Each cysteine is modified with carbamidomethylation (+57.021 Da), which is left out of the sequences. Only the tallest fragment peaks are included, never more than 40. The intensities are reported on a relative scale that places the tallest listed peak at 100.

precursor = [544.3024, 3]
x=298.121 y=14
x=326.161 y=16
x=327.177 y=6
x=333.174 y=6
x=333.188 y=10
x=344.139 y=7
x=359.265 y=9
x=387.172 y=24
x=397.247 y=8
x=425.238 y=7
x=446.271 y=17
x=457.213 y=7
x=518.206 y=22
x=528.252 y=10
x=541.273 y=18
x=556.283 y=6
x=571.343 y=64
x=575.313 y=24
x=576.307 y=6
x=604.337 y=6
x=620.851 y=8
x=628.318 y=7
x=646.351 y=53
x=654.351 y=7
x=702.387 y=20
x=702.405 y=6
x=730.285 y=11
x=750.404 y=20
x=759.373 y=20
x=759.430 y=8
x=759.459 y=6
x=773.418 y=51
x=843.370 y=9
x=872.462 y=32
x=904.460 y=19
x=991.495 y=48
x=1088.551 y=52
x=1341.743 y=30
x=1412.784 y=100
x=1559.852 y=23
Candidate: AFATRPDLLAELSAR
Probability correct: 0.99
Competing matches: none found
Monoisotopic mass: 1629.8839 Da | Error: +0.9 ppm | Share of listed intensity explained: 40% | Bonds covered: 10 of 14 | From protein: N-succinylarginine dihydrolase 1 (astB1, Q9AAL4) | Protein positions: 258-272 | Residues the ladder does not order: R5-D7, S13-R15
Fragment annotation: 1412.784: y13 | 646.351: y6 | 872.462: b8 | 1341.743: y12 | 575.313: y5 | 1559.852: y14 | 759.373: b7 | 446.271: y4 | 333.188: y3 | 759.430: y7 | 620.851: y11 2+

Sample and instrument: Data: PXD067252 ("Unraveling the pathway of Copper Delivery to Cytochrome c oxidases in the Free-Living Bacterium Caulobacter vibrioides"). The sample was sourced from Caulobacter vibrioides NA1000. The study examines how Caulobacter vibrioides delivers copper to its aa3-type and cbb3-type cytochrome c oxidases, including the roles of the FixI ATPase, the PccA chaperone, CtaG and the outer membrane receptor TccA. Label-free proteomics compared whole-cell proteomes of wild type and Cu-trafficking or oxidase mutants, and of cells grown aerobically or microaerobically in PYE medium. Sample details: strain: NA1000; material: whole cells. Enzyme: trypsin. The data come from timsTOF Pro.